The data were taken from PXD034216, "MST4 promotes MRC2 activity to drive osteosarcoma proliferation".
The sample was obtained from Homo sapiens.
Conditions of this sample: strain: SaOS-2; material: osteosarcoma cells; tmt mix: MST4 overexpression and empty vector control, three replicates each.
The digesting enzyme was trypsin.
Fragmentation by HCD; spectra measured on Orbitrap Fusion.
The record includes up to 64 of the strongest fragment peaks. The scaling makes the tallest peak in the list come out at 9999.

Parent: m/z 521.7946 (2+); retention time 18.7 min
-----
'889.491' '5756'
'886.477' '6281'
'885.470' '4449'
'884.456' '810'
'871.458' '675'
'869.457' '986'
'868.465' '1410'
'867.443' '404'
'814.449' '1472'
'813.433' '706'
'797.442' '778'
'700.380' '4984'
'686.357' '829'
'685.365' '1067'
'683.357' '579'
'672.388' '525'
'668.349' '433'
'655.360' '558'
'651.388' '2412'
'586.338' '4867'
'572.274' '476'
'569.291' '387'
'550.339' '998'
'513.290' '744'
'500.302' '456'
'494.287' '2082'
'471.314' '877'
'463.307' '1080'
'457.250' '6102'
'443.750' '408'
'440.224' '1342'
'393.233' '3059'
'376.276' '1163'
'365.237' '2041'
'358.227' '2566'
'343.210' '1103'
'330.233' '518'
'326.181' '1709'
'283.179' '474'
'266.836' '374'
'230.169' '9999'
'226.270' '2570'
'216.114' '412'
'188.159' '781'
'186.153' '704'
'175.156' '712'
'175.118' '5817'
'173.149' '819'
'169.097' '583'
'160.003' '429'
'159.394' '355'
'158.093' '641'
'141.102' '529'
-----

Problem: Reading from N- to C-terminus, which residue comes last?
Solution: Arginine [R].

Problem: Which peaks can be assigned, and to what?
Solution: cleaved tag (230.169), y4 (457.250), y1 (175.118), b4 (700.380), b3 (586.338), b1 (358.227), y3-NH3 (326.181), b6 (868.465), y4-NH3 (440.224), y3 (343.210), y6 (685.365), b2 (471.314), b5 (797.442), precursor-NH3²⁺ (513.290), y1-NH3 (158.093), b4-NH3 (683.357), a4 (672.388), a1 (330.233), y5 (572.274), y6-NH3 (668.349)

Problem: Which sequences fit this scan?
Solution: [+229.1629]-QLDNPAR
Match confidence: very high, 99%

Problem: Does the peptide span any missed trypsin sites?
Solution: No missed sites.

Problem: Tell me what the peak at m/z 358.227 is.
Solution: What appears at m/z 358.227 is b1, namely the first residue (Q), charge 1+.

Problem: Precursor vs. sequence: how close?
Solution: Taking 521.7958 as the calculated m/z, the error equals -2.3 ppm.